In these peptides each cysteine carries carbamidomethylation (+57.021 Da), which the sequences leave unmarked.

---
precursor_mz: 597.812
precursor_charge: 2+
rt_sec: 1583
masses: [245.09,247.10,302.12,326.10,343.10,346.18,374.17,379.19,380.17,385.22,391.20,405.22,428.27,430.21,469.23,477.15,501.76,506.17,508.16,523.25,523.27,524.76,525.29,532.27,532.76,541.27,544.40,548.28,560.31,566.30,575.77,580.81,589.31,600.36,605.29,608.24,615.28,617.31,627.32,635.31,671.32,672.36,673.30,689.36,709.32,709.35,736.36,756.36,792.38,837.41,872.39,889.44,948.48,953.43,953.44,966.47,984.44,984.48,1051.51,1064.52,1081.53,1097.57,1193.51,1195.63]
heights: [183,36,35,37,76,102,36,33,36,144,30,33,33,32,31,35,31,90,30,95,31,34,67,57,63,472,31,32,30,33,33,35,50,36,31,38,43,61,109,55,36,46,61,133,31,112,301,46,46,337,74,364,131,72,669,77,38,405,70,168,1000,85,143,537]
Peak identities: y9 1081.53, y9++ 541.27, y8 984.48, y7 837.41, y6 736.36, y3 385.22, internal PFT 346.18, y8-H2O 966.47, y5-H2O 617.31, y9-H2O++ 532.27, y5 635.31, b9++ 524.76, y4 548.28, b5 560.31
Top hit: LPFTTSYHTK
Probability: 99%
Mods: none
Elemental formula: C56H83N13O16
Intensity explained: 42%
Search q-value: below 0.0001
Taxon: Caulobacter vibrioides
Precursor neutral mass: 1193.609 Da
Order not fixed by the main ion series: H8-T9

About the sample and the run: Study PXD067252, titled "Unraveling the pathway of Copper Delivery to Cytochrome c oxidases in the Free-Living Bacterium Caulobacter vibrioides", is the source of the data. The sample under study is from Caulobacter vibrioides NA1000. Sample conditions: strain: NA1000; material: whole cells. Proteins were digested with trypsin. MS/MS acquired on timsTOF Pro.